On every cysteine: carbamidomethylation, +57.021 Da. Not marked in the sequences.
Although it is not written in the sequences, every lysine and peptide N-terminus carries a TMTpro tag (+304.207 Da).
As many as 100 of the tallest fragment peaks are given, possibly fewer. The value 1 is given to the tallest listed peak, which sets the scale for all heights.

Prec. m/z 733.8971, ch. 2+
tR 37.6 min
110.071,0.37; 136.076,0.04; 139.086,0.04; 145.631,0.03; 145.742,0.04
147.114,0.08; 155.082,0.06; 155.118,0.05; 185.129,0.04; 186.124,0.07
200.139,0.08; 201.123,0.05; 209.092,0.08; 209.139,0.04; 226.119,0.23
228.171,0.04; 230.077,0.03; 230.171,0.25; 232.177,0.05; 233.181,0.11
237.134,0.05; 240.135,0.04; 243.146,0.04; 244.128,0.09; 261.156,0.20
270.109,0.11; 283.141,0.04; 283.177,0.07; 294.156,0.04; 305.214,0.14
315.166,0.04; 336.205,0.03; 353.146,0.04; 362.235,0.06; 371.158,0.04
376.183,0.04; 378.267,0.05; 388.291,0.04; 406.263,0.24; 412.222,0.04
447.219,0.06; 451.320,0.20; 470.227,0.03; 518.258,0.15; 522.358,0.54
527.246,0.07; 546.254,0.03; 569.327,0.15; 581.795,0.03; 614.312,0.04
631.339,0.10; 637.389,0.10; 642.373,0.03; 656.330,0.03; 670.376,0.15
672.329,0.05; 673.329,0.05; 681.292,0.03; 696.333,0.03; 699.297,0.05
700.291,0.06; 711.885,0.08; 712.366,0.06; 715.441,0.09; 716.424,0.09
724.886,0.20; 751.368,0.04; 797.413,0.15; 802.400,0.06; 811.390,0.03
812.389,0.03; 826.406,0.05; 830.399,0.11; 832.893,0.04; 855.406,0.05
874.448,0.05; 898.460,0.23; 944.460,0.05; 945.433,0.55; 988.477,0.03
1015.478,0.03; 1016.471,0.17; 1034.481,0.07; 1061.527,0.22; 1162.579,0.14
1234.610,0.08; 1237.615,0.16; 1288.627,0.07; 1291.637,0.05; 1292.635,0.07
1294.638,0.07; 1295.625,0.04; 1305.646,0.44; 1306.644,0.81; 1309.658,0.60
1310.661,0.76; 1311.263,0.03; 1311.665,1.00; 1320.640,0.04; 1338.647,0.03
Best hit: TYTCDAK (confident, 99%)
Error: +4.4 ppm
Explained intensity: 28%
Organism: Homo sapiens
Assignments:
m/z 136.076: Y immonium
m/z 305.214: whole tag
m/z 378.267: a1
m/z 406.263: b1
m/z 451.320: y1
m/z 522.358: y2
m/z 569.327: b2
m/z 637.389: y3
m/z 642.373: a3
m/z 670.376: b3
m/z 724.886: prec-H2O++
m/z 797.413: y4
m/z 802.400: a4
m/z 812.389: b4-H2O
m/z 830.399: b4
m/z 898.460: y5
m/z 945.433: b5
m/z 988.477: a6
m/z 1016.471: b6
m/z 1061.527: y6

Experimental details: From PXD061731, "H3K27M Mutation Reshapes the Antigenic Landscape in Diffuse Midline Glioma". The sample analysed here came from Homo sapiens. The sample: strain: BT245; material: cells; genotype: H3K27M mutant (parental); health: diffuse midline glioma, H3K27-altered; treatment: untreated; medium: tumour stem medium; extract: HLA class I immunoprecipitation (W6/32). Protease used: trypsin. Peptides were fragmented with HCD and the spectra were recorded on Orbitrap Exploris 480.